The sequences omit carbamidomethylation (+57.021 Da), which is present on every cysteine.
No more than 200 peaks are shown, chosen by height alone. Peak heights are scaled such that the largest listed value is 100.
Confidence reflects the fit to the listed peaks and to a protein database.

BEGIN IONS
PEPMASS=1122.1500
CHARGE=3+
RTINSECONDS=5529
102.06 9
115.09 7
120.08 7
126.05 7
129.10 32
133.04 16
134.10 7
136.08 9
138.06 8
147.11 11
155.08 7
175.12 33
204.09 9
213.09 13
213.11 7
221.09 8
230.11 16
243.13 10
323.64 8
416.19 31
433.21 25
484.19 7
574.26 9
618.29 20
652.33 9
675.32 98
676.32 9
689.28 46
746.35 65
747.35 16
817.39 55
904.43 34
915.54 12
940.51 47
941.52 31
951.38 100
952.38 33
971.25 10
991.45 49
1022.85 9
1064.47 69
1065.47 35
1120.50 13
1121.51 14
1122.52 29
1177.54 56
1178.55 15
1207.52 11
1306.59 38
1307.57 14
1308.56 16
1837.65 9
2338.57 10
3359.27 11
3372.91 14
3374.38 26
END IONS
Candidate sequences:
1. RGSDASDFDLLETQSACSDTSESSAAGGQGNSR as its M+1 isotope [high]
PTMs: only the fixed ones
Elemental formula: C130H207N43O60S
Calculated monoisotopic mass: 3362.4189 Da
Matched intensity: 69%
From protein: Microtubule-actin cross-linking factor 1, isoforms 6/7 (MACF1, O94854)
Species: Homo sapiens
Peaks accounted for:
175.12	y1
433.21	y4
618.29	y6
675.32	y7
746.35	y8
817.39	y9
904.43	y10
991.45	y11
1120.50	y12
1207.52	y13
416.19	b4
574.26	b6
689.28	b7
951.38	b9
1064.47	b10
1177.54	b11
1306.59	b12
230.11	int. TQ
243.13	int. LE
102.06	imm(E)
120.08	imm(F)
133.04	imm(C(cam))
676.32	y7+i
747.35	y8+i
952.38	b9+i
1065.47	b10+i

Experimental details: Sample origin: Homo sapiens. Proteome profiling of primary human endothelial cells and fibroblasts stimulated with interleukin 1-beta, fractionated into secreted, cytoplasmic and nuclear proteins, to define cell type-specific inflammatory signatures. This dataset holds only the nuclear protein fraction of untreated (control) human umbilical vein endothelial cells. The sample: strain: primary human umbilical vein endothelial cells (HUVEC); material: cells; extract: nuclear protein fraction; treatment: untreated control; method: Q Exactive, data-dependent label-free. The protease here was trypsin. MS2 fragmentation method: HCD.